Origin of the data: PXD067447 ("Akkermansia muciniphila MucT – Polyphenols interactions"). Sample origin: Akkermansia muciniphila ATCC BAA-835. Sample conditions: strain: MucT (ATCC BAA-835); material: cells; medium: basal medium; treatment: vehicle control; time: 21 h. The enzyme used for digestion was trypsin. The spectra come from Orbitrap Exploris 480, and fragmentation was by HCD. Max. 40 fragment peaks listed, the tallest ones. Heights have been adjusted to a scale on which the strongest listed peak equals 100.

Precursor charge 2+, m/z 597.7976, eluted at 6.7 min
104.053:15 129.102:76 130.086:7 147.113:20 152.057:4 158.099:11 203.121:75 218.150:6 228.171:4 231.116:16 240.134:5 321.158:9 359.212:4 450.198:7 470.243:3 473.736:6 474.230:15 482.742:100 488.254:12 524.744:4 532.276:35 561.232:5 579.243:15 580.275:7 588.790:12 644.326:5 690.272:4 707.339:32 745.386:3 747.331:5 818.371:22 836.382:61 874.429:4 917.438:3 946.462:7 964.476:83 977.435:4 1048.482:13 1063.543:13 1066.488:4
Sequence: MVKEKEECAK, 99%
Mods: none; Calculated mass: 1193.5784 Da; Mass error: +1.9 ppm; Bond coverage: 9 of 9; Source protein: Protein GrpE (grpE, B2UL08); Measured neutral mass: 1193.581 Da
Explained peaks:
104.053 15 imm M
129.102 76 y1-H2O+
130.086 7 y1-NH3+
147.113 20 y1+
152.057 4 unassigned
158.099 11 unassigned
203.121 75 a2+
218.150 6 y2+
228.171 4 internal VK
231.116 16 b2+
240.134 5 unassigned
321.158 9 y3+
359.212 4 b3+
450.198 7 y4+
470.243 3 b4-H2O+
473.736 6 y8-H2O++
474.230 15 y8-NH3++
482.742 100 y8++
488.254 12 b4+
524.744 4 b9++
532.276 35 y9++
561.232 5 y5-H2O+
579.243 15 y5+
580.275 7 unassigned
588.790 12 parent-H2O++
644.326 5 unassigned
690.272 4 unassigned
707.339 32 y6+
745.386 3 b6+
747.331 5 unassigned
818.371 22 y7-H2O+
836.382 61 y7+
874.429 4 b7+
917.438 3 unassigned
946.462 7 y8-H2O+
964.476 83 y8+
977.435 4 b8+
1048.482 13 b9+
1063.543 13 y9+
1066.488 4 unassigned